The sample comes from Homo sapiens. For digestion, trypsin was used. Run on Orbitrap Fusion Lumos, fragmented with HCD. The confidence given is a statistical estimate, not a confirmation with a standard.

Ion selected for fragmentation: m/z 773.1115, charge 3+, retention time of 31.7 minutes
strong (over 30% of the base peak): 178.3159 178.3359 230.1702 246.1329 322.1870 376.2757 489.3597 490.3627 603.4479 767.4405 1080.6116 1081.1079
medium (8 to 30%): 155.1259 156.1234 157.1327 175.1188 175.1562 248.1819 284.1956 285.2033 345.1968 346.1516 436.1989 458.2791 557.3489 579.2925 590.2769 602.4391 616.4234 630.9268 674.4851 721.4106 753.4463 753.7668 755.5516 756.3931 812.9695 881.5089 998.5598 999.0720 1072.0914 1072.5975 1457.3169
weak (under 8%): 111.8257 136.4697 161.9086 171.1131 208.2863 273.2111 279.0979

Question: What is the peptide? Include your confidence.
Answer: [TMT6plex]-DLVHSNK[TMT6plex]K[TMT6plex]EQEFR
ID confidence: 0.99
Could also be: none found

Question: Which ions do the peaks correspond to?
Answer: 175.1188 -> y1+, 322.1870 -> y2+, 579.2925 -> y4+, 345.1968 -> b1+, 458.2791 -> b2+, 557.3489 -> b3+, 346.1516 -> y5-NH3++, 767.4405 -> p-NH3+++, 230.1702 -> whole tag